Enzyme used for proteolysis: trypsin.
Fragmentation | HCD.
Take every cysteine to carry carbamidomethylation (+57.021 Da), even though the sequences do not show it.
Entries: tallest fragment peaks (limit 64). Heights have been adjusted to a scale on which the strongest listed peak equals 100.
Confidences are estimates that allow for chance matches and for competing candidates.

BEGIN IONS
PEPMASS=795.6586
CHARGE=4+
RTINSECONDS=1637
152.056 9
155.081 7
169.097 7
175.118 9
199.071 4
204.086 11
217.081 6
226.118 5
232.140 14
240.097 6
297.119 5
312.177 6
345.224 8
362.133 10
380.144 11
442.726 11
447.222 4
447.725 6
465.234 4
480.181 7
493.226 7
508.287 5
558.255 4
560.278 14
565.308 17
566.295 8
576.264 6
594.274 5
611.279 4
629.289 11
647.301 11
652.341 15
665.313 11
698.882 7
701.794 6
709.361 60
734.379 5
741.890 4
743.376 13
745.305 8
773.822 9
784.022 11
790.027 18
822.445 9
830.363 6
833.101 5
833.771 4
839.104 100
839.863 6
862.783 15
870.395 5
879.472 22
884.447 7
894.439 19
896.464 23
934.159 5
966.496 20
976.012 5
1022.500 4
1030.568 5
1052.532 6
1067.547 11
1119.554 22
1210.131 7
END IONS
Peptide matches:
1) ESYITAPPGTAAAPAKPAPPATPGAPTSPAEHR, 90%
PTMs: none
Share of listed intensity explained: 49%
Cleavages seen: 12 of 32
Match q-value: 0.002
What each peak is:
| m/z | ion |
|---|---|
| 155.081 | internal-PG |
| 169.097 | internal-AP |
| 175.118 | y1 |
| 199.071 | b2-H2O |
| 217.081 | b2 |
| 226.118 | internal-PGA |
| 312.177 | y2 |
| 362.133 | b3-H2O |
| 380.144 | b3 |
| 447.725 | y8²⁺ |
| 465.234 | a4 |
| 493.226 | b4 |
| 560.278 | y11²⁺ |
| 576.264 | b5-H2O |
| 594.274 | b5 |
| 647.301 | b6-H2O |
| 665.313 | b6 |
| 743.376 | y15²⁺ |
| 839.104 | y27³⁺ |
| 862.783 | y28³⁺ |
| 894.439 | y8 |
| 896.464 | b19²⁺ |
| 934.159 | y30³⁺ |
| 966.496 | y20-H2O²⁺ |
| 1022.500 | y10 |
| 1119.554 | y11 |